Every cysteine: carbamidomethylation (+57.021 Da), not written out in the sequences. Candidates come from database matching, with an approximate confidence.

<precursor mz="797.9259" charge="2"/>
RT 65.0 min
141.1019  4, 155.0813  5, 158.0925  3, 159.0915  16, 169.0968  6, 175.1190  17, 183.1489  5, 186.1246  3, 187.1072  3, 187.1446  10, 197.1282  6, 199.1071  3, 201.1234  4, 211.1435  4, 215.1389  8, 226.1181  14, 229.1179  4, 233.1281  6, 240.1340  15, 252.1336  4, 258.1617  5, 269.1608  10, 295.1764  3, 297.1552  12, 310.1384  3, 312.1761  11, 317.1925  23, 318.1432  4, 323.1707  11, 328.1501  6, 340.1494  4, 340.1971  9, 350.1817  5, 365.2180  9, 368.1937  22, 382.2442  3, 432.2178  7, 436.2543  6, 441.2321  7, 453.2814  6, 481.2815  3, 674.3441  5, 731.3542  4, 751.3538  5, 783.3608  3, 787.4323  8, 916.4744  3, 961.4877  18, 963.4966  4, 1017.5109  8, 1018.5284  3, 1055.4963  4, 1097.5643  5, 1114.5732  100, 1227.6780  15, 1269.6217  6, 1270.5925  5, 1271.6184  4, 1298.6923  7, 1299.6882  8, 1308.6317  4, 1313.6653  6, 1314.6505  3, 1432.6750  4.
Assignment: AGPAALPTEIIEDAAR
Confidence: 0.99
Other contenders: none in contention
Modifications: none
Molecular formula: C69H115N19O24
Monoisotopic mass: 1593.8362 Da
Mass error: +0.6 ppm
Bond coverage: 11 of 15
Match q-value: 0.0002
Protein: phosphoserine transaminase (MMYC01_208577, A0A175W2P4)
Organism: Madurella mycetomatis
Peptide ends: one end was not made by the enzyme
Matched peaks: {"141.1019": "internal-PA-28", "155.0813": "internal-GP", "158.0925": "y1-17", "169.0968": "internal-PA", "175.1190": "y1", "183.1489": "internal-LP-28", "199.1071": "internal-PT", "211.1435": "internal-LP", "226.1181": "b3", "240.1340": "internal-PAA", "269.1608": "a4", "297.1552": "b4", "310.1384": "internal-PTE-18", "317.1925": "y3", "328.1501": "internal-PTE", "340.1971": "a5", "350.1817": "b5-18", "368.1937": "b5", "432.2178": "y4", "441.2321": "internal-LPTE", "453.2814": "a6", "481.2815": "b6", "674.3441": "y6", "787.4323": "y7", "916.4744": "y8", "1017.5109": "y9", "1114.5732": "y10", "1298.6923": "y12", "1299.6882": "y12+i"}

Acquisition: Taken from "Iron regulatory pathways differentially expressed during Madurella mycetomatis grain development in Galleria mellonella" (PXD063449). The biological material was derived from Madurella mycetomatis. Mycelia grown 7 days in iron-deplete medium, ground in liquid nitrogen, SDS lysis, FASP tryptic digest; 250 ng peptides on Dionex RSLCnano with Q Exactive, 2 h 13 min gradient, Top15 DDA; Proteome Discoverer search. Experimental condition: strain: MM55; material: mycelia; treatment: iron limitation; time: 7 days; medium: iron-deplete yeast nitrogen base with glucose and glutamine, pH 6.5; extract: SDS lysate, FASP tryptic digest. The digest was prepared with trypsin. For these measurements the instrument was Q Exactive and fragmentation was done by HCD.